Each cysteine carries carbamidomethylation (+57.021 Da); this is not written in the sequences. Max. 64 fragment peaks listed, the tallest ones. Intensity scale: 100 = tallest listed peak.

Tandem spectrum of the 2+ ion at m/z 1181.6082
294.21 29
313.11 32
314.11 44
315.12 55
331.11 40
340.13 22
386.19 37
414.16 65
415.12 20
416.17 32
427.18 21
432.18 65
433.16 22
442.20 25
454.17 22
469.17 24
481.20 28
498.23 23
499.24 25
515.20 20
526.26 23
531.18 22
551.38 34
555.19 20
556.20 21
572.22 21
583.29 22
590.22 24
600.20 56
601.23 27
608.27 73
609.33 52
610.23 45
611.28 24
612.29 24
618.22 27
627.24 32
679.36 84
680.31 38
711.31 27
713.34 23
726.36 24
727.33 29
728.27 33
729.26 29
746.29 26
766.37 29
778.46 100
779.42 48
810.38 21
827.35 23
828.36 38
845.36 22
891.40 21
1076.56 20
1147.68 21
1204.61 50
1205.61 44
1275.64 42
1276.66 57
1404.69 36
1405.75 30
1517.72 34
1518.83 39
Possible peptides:
- TDNTWQVLEAGANAIVAGSAVFK	99%
Modifications: none
Molecular formula: C105H164N28O34
Precursor mass error: +2.3 ppm
Bonds covered: 16 of 22
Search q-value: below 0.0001
Protein match: Ribulose-phosphate 3-epimerase (rpe, Q111M3)
Location: 188-210
Order taken from the database: T1-N3, N13-A14, S19-V21, F22-K23
What each peak is:
ion	m/z
y2	294.21
y5	551.38
y6	608.27
y7	679.36
y8	778.46
y9	891.40
y11	1076.56
y12	1147.68
y13	1204.61
y14	1275.64
y15	1404.69
y16	1517.72
b3	331.11
b4	432.18
b5	618.22
b6	746.29
b7	845.36
b3-H2O	313.11
b3-NH3	314.11
b4-H2O	414.16
b5-H2O	600.20
b6-H2O	728.27
b7-H2O	827.35
b7-NH3	828.36
a5	590.22
b4 13C	433.16
y7 13C	680.31
y8 13C	779.42
y13 13C	1205.61
y15 13C	1405.75
y16 13C	1518.83

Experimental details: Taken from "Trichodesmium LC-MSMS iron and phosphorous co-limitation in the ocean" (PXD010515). Organism: Trichodesmium erythraeum IMS101. Recorded for this sample: strain: IMS101. Digestion enzyme: trypsin. What were the spectra measured on? Orbitrap Fusion. MS2 resolution: low (0.5 m/z tolerance).